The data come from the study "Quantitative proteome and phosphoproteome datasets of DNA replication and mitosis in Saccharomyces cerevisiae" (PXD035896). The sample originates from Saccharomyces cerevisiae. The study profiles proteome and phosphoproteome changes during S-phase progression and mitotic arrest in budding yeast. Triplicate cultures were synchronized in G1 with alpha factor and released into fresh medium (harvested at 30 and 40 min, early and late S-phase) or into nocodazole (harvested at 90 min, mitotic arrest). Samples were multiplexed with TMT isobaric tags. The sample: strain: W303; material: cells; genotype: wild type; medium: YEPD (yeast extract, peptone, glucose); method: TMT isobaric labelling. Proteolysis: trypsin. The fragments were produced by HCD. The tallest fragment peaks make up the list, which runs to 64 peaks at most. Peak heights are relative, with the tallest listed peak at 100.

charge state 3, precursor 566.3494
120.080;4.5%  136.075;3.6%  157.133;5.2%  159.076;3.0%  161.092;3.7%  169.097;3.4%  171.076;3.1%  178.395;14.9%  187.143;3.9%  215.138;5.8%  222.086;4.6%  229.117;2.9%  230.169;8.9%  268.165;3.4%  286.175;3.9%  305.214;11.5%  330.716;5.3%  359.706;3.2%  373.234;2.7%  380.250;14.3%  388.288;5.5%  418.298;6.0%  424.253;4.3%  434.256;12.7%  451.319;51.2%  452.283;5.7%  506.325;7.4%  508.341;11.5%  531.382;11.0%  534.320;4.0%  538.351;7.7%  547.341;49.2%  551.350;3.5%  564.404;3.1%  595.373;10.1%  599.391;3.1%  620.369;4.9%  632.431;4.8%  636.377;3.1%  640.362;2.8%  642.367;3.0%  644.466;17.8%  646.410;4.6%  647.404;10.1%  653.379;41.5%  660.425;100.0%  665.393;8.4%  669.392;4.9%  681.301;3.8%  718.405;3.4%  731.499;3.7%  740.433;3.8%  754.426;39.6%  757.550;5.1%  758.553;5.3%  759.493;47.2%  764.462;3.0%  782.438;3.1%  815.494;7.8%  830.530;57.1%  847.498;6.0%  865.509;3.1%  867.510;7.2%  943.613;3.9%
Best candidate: [+304.2071]-ELIVAITSDK[+304.2071] (99%)
Mods: a TMTpro tag on the N-terminus and a TMTpro tag on K10
Monoisotopic mass: 1696.0268 Da
Precursor error: -0.2 ppm
Intensity explained: 62%
Protein match: ATP synthase subunit gamma, mitochondrial (ATP3, P38077)
Location: 105-114
Observed mass: 1696.026 Da
Marked peaks: 187.14 IT-CO internal, 215.14 IT internal, 268.17 AIT-H2O internal, 286.18 AIT internal, 305.21 tag ion, 434.26 b1, 451.32 y1, 547.34 b2, 632.43 a3, 653.38 y3, 660.43 b3, 731.50 a4, 754.43 y4, 759.49 b4, 830.53 b5, 867.51 y5, 943.61 b6